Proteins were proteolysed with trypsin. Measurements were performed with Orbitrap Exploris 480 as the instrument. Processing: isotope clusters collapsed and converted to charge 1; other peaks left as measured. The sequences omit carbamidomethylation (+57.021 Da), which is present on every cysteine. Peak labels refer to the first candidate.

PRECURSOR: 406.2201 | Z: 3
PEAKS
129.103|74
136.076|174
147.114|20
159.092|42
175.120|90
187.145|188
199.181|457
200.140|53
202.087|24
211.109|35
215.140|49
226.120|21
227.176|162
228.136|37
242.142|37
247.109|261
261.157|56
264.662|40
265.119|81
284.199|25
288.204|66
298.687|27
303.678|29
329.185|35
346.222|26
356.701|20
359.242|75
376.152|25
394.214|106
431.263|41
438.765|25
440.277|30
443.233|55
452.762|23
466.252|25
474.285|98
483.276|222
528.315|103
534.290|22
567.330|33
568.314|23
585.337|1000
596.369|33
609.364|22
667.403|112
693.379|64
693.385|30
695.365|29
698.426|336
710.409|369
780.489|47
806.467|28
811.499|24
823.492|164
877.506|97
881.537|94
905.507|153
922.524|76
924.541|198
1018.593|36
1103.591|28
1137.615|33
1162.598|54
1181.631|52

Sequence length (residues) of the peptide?
Residues: 9.

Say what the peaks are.
y1 +R at 175.120 | y2 +K[Carbamyl] at 346.222 | y3 +H at 483.276 | y3++ at 242.142 | y4 +I at 596.369 | y4++ at 298.687 | y5 +N at 710.409 | y6 +I at 823.492 | y7 +T at 924.541 | y3-NH3 at 466.252 | y5-NH3 at 693.379 | y6-NH3 at 806.467 | b3-H2O at 376.152 | a2 at 265.119 | int TIN at 329.185 | imm(Y) at 136.076

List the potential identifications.
EYTINIHK[Carbamyl]R [90%]

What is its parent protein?
Large ribosomal subunit protein eL31 (RPL31, P62899), residues 24 to 32.